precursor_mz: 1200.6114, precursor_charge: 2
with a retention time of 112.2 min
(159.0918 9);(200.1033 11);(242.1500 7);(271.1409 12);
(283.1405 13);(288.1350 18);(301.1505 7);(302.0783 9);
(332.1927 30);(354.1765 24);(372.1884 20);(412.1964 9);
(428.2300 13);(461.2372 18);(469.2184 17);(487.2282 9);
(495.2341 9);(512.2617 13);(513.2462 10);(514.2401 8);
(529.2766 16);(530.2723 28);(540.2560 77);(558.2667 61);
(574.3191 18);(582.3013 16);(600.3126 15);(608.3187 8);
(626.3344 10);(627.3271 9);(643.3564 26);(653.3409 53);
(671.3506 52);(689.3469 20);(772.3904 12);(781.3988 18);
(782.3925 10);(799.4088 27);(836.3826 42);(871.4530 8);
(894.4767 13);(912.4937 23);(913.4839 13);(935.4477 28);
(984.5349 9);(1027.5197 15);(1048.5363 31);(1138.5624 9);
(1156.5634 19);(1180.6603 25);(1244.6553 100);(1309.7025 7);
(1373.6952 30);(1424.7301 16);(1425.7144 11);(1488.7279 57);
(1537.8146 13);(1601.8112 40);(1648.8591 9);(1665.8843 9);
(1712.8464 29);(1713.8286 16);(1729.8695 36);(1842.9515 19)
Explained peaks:
332.1927 y(3) +GQK
461.2372 y(4) +E
574.3191 y(5) +L
689.3469 y(6) +D
836.3826 y(7) +M(ox)
935.4477 y(8) +V
1048.5363 y(9) +L
1244.6553 y(11) +PV
1373.6952 y(12) +E
1488.7279 y(13) +D
1601.8112 y(14) +L
1729.8695 y(15) +Q
1842.9515 y(16) +I
200.1033 b(3) +AAG
271.1409 b(4) +A
372.1884 b(5) +T
558.2667 b(6) +W
671.3506 b(7) +I
799.4088 b(8) +Q
912.4937 b(9) +L
1027.5197 b(10) +D
1156.5634 b(11) +E
871.4530 y(8)-CH4SO
984.5349 y(9)-CH4SO
1180.6603 y(11)-CH4SO
1309.7025 y(12)-CH4SO
1424.7301 y(13)-CH4SO
1537.8146 y(14)-CH4SO
1712.8464 y(15)-NH3
354.1765 b(5)-H2O
540.2560 b(6)-H2O
653.3409 b(7)-H2O
781.3988 b(8)-H2O
894.4767 b(9)-H2O
1138.5624 b(11)-H2O
530.2723 a(6)
643.3564 a(7)
242.1500 internal IQ
288.1350 internal TW
301.1505 internal AGAT
428.2300 internal WIQ
529.2766 internal TWIQ
159.0918 imm(W)
Plausible peptides:
  AAGATWIQLDEPVLVM(ox)DLEGQK, probability 0.99
Modified residues: oxidation on M16 | Formula: C106H170N26O35S | Monoisotopic mass: 2399.2043 Da | Error: +1.7 ppm | Share of listed intensity explained: 83% | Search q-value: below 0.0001 | Neutral mass: 2399.208 Da

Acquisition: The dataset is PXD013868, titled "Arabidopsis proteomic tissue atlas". In terms of species, the sample is from Arabidopsis thaliana. Experimental condition: strain: Columbia-0; genotype: wild type. Proteins were digested with trypsin. MS instrument: Q Exactive HF | fragmentation: HCD.